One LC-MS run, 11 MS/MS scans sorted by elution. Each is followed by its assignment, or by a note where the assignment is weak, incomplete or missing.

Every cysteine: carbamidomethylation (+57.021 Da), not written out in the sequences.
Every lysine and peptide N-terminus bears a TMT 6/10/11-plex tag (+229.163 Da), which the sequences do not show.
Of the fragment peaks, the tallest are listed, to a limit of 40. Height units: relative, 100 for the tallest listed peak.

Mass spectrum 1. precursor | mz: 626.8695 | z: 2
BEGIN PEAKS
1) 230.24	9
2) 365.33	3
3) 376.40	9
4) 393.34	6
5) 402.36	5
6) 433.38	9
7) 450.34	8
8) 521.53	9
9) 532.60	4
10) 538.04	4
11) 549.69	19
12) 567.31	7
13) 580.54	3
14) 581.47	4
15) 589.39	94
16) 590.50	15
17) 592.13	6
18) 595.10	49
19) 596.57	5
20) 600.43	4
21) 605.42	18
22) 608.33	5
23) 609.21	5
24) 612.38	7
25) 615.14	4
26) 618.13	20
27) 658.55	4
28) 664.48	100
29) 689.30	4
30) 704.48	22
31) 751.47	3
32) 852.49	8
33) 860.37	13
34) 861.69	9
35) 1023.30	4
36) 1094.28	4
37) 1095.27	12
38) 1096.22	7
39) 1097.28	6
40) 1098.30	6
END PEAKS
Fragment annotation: 376.40 [y1 +K], 433.38 [y2 +G], 589.39 [y4 +GV], 704.48 [y5 +N(+0.98)], 402.36 [y6++ +V], 393.34 [b1 +Y], 450.34 [b2 +G], 664.48 [b4 +VN(+0.98)], 365.33 [a1], 521.53 [a3], 618.13 [prec-H2O++], 590.50 [y4 M+1]
Match: YGVN(+0.98)GVGK
Certainty: 0.99

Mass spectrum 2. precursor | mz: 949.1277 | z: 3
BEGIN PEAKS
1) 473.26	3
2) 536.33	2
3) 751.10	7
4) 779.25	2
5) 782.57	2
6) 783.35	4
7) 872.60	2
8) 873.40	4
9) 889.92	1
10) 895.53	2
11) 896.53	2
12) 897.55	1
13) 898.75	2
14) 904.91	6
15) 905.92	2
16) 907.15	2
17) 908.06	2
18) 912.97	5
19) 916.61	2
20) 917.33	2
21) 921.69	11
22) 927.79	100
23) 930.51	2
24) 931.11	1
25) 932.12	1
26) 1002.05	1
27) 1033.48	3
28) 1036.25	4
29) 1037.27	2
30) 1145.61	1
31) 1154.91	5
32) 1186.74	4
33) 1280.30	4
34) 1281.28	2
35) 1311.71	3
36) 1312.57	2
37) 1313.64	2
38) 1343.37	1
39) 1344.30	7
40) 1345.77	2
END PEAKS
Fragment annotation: 779.25 [y4], 1036.25 [y6 +EQ], 1280.30 [y8 +ED], 1186.74 [y15++], 473.26 [b3 +AGD], 904.91 [b12++], 1033.48 [b14++ +EQ], 1154.91 [b16++ +GW], 1037.27 [y6 M+1], 1281.28 [y8 M+1]
Match: AGDELTKM(+15.99)EDEDEQGWCK via the M+1 peak
Certainty: 0.80
Competing matches: something unlisted (0.20)

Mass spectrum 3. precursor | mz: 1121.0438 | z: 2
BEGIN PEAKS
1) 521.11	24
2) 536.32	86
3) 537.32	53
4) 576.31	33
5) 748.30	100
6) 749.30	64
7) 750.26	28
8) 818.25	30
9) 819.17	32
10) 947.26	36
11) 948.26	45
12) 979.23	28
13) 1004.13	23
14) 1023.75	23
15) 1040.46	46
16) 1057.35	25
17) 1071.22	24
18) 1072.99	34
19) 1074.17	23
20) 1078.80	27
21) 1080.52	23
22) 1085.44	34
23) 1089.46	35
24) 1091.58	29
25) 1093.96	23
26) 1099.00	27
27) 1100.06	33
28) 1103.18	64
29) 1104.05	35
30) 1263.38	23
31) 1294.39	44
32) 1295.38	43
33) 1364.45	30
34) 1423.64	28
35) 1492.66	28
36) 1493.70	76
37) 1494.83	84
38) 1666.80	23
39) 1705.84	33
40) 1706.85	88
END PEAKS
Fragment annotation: 536.32 [y2 +CK], 748.30 [y4 +PD], 576.31 [b3 +AFQ], 818.25 [b5 +LE], 947.26 [b6 +E], 1492.66 [b11]
Match: AFQLEEGEETEPDCK via the M+1 peak
Certainty: 0.55
Competing matches: something unlisted (0.45)

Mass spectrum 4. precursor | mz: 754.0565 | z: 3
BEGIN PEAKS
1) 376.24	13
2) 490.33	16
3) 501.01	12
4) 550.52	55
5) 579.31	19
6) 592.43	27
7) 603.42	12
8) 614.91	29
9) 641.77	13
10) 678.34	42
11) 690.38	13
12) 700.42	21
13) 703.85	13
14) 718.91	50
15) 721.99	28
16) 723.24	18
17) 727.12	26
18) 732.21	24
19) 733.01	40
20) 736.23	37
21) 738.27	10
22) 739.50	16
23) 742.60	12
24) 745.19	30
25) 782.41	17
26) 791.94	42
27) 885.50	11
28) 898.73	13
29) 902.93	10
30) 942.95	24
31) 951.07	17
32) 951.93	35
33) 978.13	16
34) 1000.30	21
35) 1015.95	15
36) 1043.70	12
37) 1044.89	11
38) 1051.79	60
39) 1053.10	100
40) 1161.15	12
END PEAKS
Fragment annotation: nothing assigned
Match: no confident match

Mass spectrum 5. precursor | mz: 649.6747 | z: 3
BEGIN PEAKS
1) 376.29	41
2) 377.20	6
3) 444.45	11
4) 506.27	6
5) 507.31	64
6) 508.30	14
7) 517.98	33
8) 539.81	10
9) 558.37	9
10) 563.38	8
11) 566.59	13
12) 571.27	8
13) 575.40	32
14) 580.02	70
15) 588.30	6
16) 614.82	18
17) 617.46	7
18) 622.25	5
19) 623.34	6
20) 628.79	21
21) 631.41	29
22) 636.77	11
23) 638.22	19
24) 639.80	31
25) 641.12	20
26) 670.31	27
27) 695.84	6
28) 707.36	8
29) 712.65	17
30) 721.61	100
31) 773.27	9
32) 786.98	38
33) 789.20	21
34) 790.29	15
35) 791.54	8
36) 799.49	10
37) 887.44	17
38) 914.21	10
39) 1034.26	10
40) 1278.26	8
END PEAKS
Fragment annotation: 563.38 [y4], 636.77 [y11++], 789.20 [b5], 571.27 [b9++], 558.37 [b3-H2O]
Match: VCSVNPPSAIEM(+15.99)QLR via the M+1 peak
Certainty: 0.40
Competing matches: something unlisted (0.60)

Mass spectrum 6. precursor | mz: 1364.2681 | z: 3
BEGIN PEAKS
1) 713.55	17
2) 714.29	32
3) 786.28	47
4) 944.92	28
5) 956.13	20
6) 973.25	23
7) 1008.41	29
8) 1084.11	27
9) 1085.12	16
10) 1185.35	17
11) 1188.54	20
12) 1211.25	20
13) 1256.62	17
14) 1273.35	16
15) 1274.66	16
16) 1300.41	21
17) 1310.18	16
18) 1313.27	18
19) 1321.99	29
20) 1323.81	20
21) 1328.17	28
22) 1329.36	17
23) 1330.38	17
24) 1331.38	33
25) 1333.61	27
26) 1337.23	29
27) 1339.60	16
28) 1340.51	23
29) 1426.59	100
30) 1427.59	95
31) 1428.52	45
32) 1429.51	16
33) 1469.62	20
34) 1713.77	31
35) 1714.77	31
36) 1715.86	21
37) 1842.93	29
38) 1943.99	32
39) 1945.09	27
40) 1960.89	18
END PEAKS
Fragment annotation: 786.28 [y7], 1185.35 [y12], 1426.59 [y15 +PGS], 714.29 [y15++], 944.92 [y19++], 973.25 [y20++ +G], 1008.41 [y21++ +A], 1188.54 [y24++ +CSL], 1340.51 [b9], 1469.62 [b10 +E], 1713.77 [b12 +ED], 1960.89 [b14 +CS], 1427.59 [y15 M+1], 1714.77 [b12 M+1]
Match: FVAYNEEEEEEDCSLAGPNSYPGSTGAAVGAHDACR via the M+2 peak
Certainty: 0.90

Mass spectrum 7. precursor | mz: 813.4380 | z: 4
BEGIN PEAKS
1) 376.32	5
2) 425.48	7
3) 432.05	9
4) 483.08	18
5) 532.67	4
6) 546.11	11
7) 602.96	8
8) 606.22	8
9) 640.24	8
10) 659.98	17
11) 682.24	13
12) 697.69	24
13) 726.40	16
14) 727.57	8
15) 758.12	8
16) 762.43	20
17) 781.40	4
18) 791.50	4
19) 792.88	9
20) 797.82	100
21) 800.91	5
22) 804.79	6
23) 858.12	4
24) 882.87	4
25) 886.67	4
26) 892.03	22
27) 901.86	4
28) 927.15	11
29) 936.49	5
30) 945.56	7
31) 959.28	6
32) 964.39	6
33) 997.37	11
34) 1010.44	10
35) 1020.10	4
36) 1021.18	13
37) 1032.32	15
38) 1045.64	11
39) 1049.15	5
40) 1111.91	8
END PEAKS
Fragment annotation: 376.32 [y1 +K], 432.05 [y3++ +KE], 546.11 [y5++ +LD], 659.98 [y7++ +ID], 804.79 [y9++ +CE], 425.48 [b3++ +FKD], 964.39 [b4 +D], 483.08 [b4++], 901.86 [b11++], 1045.64 [b5-H2O]
Match: FKDDVM(+15.99)PATYCEIDLDKEK via the M+1 peak
Certainty: 0.90
Competing matches: FKDDVMP(+15.99)ATYCEIDLDKEK via the M+1 peak (0.10)

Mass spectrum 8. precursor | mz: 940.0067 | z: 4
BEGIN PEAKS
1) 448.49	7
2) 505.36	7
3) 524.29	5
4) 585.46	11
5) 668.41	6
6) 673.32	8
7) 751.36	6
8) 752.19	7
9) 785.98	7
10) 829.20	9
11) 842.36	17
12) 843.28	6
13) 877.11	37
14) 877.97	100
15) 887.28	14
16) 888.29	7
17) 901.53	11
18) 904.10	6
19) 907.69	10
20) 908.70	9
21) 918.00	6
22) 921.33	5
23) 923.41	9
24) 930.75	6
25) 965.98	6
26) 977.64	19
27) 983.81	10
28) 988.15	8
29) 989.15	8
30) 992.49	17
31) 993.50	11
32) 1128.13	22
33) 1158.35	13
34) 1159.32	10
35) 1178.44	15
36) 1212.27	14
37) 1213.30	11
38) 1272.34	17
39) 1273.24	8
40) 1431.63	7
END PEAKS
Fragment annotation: 842.36 [y5], 1212.27 [y9], 877.97 [y12++ +PSK], 977.64 [y14++ +SL], 752.19 [y17+++ +GDQ], 1178.44 [y18++ +T], 904.10 [y21+++ +INQ], 673.32 [b5], 887.28 [b7 +TL], 988.15 [b8 +T], 1158.35 [b10 +GI], 1272.34 [b11 +N], 751.36 [b13++ +QT], 901.53 [b16++ +GDQ], 992.49 [b18-H2O++], 843.28 [y5 M+1], 888.29 [b7 M+1], 1159.32 [b10 M+1], 1213.30 [y9 M+1], 1273.24 [b11 M+1]
Match: ATDGVTLTGINQTGDQSLPSKPSSVSSYEK via the M+2 peak
Certainty: 0.98

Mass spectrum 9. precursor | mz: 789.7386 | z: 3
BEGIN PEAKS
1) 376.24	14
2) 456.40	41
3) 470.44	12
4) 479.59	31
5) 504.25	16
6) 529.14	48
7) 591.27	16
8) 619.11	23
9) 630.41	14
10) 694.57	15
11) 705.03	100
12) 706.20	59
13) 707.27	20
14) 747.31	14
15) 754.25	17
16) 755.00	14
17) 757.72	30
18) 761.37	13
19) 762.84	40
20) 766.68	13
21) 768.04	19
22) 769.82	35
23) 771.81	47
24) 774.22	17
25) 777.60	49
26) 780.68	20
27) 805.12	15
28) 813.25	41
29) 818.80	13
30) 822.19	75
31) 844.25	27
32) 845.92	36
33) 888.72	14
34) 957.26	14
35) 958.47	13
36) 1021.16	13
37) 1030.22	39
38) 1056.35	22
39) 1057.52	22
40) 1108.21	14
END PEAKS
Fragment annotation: 504.25 [y4], 591.27 [y5 +S], 805.12 [y7 +VD], 1021.16 [y9 +DT], 705.03 [y13++], 456.40 [b2 +IL], 844.25 [b6], 888.72 [b15++], 822.19 [b14-H2O++], 1030.22 [b18-H2O++]
Match: ILP(+15.99)GSMIVSSDDTVDSTIDR via the M+1 peak
Certainty: 0.70
Competing matches: ILPGSM(+15.99)IVSSDDTVDSTIDR via the M+1 peak (0.20)

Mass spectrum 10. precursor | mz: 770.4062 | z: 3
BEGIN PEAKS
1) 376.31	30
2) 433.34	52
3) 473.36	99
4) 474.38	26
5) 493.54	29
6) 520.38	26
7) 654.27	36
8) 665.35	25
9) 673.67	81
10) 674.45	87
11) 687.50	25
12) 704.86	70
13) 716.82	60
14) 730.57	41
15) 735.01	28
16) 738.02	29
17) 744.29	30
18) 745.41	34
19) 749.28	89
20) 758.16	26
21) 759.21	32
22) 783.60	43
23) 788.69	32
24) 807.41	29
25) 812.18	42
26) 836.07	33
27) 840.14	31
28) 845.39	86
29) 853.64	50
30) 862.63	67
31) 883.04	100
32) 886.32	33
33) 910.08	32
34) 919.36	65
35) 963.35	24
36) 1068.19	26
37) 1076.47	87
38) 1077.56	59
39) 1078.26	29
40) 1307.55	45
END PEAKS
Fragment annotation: nothing assigned
Match: unidentified

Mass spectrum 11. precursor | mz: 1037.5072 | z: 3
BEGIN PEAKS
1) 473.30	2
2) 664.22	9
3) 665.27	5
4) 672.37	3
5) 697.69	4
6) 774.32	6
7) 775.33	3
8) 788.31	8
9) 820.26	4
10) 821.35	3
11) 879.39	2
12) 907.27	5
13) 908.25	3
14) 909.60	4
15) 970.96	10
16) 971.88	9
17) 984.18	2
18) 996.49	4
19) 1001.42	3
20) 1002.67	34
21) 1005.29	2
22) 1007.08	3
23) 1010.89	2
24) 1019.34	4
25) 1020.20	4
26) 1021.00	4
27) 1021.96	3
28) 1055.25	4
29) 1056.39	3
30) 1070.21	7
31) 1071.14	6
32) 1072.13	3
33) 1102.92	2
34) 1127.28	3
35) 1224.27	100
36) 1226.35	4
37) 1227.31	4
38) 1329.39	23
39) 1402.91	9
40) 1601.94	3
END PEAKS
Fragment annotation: 664.22 [y6], 820.26 [y7 +R], 907.27 [y8 +S], 1070.21 [y9 +Y], 1226.35 [y11 +GV], 774.32 [b6], 970.96 [b17++], 473.30 [a3], 665.27 [y6 M+1], 775.33 [b6 M+1], 821.35 [y7 M+1], 908.25 [y8 M+1]
Match: TGLDASPLAADTSYYQGVYSRPIM(+15.99)NSS via the M+1 peak
Certainty: 0.70
Competing matches: TGLDASPLAADTSYYQGVYSRP(+15.99)IMNSS via the M+1 peak (0.20); something unlisted (0.10)

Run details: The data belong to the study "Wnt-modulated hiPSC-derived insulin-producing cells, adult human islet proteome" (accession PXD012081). The sample under study is from Homo sapiens. Experimental condition: run type: fraction series; material: hiPSC-derived pancreatic endocrine cells and adult pancreatic islets (mixed in TMT pool); extract: basic pH reversed-phase peptide fraction. Protease for the digest: trypsin. The spectra come from Orbitrap Fusion, and fragmentation was by CID. Fragments were measured at unit resolution, so match them within 0.5 m/z.